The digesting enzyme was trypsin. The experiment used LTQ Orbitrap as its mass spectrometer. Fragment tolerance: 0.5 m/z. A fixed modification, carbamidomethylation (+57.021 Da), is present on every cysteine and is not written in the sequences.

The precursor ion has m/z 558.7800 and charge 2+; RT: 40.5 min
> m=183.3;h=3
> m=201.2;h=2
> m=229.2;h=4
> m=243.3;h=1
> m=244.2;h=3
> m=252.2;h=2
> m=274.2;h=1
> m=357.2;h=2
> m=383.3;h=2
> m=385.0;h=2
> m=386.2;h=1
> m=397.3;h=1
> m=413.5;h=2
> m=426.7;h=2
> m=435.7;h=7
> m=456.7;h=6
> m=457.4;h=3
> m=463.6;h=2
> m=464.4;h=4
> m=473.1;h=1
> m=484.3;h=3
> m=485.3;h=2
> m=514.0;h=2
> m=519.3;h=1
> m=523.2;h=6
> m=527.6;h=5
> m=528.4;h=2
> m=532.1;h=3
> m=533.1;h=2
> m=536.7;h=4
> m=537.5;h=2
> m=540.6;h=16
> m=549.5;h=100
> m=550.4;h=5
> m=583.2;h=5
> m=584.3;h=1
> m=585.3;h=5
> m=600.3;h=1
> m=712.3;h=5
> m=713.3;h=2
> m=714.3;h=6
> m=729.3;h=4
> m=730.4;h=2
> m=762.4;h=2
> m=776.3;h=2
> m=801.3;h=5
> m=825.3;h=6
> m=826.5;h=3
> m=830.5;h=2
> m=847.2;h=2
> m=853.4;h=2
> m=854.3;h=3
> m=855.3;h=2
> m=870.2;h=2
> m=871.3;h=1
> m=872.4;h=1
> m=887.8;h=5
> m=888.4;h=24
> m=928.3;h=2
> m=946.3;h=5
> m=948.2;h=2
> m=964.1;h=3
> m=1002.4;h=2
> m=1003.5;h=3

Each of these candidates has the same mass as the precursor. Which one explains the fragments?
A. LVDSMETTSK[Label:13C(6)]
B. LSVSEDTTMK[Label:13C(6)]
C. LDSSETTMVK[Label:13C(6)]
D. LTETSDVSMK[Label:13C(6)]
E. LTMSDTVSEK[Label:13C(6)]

LDSSETTMVK[Label:13C(6)], labeled C.

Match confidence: 99%
Identified fragments:
549.5: precursor-H2O++
888.4: y8
714.3: y6
585.3: y5
946.3: b9-H2O
801.3: y7
229.2: b2
1003.5: y9
484.3: y4
532.1: b5